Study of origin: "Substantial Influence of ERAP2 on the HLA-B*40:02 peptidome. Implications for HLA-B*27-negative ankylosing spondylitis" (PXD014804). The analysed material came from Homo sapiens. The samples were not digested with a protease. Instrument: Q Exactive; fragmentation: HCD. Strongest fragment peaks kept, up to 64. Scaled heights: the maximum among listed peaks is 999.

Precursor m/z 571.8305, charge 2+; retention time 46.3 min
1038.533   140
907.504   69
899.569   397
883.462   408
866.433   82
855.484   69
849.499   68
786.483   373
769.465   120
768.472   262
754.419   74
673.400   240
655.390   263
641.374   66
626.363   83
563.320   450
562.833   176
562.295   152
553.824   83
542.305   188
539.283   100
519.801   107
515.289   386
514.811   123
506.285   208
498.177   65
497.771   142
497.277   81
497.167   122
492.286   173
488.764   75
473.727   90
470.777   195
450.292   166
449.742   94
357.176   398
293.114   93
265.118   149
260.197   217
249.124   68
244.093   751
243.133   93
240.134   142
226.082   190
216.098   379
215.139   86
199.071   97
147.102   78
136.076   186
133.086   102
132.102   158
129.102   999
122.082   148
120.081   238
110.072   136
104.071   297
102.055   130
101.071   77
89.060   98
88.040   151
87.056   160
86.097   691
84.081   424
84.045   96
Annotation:
* 132.102 = y1
* 260.197 = y2
* 673.400 = y5
* 786.483 = y6
* 899.569 = y7
* 450.292 = y7(2+)
* 514.811 = y8(2+)
* 244.093 = b2
* 357.176 = b3
* 626.363 = b5
* 754.419 = b6
* 883.462 = b7
* 506.285 = b8(2+)
* 655.390 = y5-18
* 768.472 = y6-18
* 769.465 = y6-17
* 226.082 = b2-18
* 866.433 = b7-17
* 497.277 = b8-18(2+)
* 497.771 = b8-17(2+)
* 87.056 = a1
* 216.098 = a2
* 563.320 = parent-17(2+)
* 215.139 = int(EL-28)
* 243.133 = int(EL)
* 542.305 = int(RQEK)
* 84.045 = imm. E-18
* 84.081 = imm. K-17
* 86.097 = imm. L/I
* 101.071 = imm. Q
* 102.055 = imm. E
Call: NELIRQEKL (0.99)
Chemical formula: C49H87N15O16
Backbone bonds with an ion: 8 of 8
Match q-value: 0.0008
Observed mass: 1141.646 Da
Residues the ladder does not order: none